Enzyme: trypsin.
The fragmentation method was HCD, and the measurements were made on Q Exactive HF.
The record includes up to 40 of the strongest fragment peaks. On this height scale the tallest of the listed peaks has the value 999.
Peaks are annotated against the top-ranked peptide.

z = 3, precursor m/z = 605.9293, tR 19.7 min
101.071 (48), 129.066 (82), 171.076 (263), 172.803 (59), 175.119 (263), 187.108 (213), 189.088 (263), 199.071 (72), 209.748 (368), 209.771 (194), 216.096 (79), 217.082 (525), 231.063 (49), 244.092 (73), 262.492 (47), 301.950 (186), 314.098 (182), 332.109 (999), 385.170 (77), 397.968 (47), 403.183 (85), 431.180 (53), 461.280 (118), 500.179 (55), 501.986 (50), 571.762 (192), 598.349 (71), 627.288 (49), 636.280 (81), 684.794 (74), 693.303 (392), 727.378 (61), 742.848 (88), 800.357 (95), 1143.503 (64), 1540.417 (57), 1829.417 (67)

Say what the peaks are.
175.12: y1, 189.09: a2, 199.07: b2-H2O, 216.10: int NE-CO, 217.08: b2, 231.06: int DD, 244.09: int NE, 314.10: b3-H2O, 332.11: b3, 403.18: a4, 431.18: b4, 461.28: y4, 571.76: y10 2+, 598.35: y5, 627.29: y11-H2O 2+, 636.28: y11 2+, 684.79: y12-NH3 2+, 693.30: y12 2+, 727.38: y6, 742.85: y13 2+, 800.36: y14 2+

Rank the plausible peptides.
1. TDDVNEGNDEEHSAKR (confidence 0.99)